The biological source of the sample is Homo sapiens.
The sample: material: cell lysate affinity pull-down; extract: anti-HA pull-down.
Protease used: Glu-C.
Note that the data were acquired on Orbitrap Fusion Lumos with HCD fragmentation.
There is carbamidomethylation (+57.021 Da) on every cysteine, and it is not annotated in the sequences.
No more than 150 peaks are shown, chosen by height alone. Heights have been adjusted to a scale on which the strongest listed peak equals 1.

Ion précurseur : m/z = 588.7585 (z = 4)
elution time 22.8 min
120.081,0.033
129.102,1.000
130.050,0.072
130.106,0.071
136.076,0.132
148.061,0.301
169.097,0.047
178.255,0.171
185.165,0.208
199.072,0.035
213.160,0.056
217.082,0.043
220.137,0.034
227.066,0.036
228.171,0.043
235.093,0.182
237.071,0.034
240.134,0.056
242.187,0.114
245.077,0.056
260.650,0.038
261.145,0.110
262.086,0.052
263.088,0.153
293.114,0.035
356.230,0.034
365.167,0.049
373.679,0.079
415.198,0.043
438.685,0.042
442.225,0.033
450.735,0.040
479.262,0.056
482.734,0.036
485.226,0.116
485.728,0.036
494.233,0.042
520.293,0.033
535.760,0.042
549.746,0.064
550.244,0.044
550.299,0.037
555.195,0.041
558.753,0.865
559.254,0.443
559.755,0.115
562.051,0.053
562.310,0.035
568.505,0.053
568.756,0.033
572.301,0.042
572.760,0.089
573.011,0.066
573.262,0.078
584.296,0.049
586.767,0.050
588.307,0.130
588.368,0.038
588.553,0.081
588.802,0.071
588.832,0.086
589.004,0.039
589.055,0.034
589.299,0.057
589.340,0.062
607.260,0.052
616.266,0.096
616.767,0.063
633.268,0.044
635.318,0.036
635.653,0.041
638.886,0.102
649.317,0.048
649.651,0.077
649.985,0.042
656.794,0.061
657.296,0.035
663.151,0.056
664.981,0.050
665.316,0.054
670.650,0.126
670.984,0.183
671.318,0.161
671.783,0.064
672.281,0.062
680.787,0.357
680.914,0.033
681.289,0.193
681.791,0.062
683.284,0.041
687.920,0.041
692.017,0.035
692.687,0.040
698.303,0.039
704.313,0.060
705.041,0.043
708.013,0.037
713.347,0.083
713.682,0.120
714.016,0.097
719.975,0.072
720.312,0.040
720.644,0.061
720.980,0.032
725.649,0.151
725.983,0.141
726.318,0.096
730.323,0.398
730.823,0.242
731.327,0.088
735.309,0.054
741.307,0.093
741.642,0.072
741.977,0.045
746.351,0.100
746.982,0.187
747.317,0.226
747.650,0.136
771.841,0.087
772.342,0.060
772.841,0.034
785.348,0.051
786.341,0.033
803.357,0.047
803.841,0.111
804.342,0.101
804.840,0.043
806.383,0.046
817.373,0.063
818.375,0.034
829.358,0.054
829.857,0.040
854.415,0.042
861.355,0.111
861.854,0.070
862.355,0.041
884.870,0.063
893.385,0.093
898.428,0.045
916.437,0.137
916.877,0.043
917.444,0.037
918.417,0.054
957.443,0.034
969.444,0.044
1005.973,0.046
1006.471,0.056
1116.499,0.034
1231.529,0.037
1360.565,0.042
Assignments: y1 = 148.061 | y2 = 263.088 | y4 = 555.195 | y8 = 1116.499 | y8^2 = 558.753 | y9 = 1231.529 | y9^2 = 616.266 | y10 = 1360.565 | y10^2 = 680.787 | y11^2 = 730.323 | y12^2 = 803.841 | y13^2 = 861.355 | y17^3 = 746.982 | b2 = 242.187 | b3 = 356.230 | b6 = 746.351 | b6^2 = 373.679 | b7 = 893.385 | y1-H2O = 130.050 | y2-H2O = 245.077 | y8-H2O^2 = 549.746 | y9-H2O^2 = 607.260 | y10-H2O^2 = 671.783 | y12-CH4SO^2 = 771.841 | y13-CH4SO^2 = 829.358 | y14-NH3^2 = 916.877 | b6-NH3^2 = 365.167 | b7-NH3^2 = 438.685 | prec-CH4SO^4 = 572.760 | YRNK internal = 562.310 | imm. Y = 136.076 | y8-H2O^2+i = 550.244 | y8^2+i = 559.254 | y8^2+2i = 559.755 | prec-CH4SO^4+i = 573.011 | prec-CH4SO^4+2i = 573.262 | y9^2+i = 616.767 | y10-H2O^2+i = 672.281 | y10^2+i = 681.289 | y10^2+2i = 681.791 | y11^2+i = 730.823 | y11^2+2i = 731.327 | y17^3+i = 747.317 | y17^3+2i = 747.650 | y12-CH4SO^2+i = 772.342 | y12-CH4SO^2+2i = 772.841 | y12^2+i = 804.342 | y12^2+2i = 804.840 | y13-CH4SO^2+i = 829.857 | y13^2+i = 861.854 | y13^2+2i = 862.355
First choice: LKNM[Oxidation]QDM[Oxidation]VEDYRNKYEDE (very high, 99%)
Mods: oxidation on M4 and oxidation on M7
Molecular formula: C97H150N26O38S2
Calculated mass: 2351.0046 Da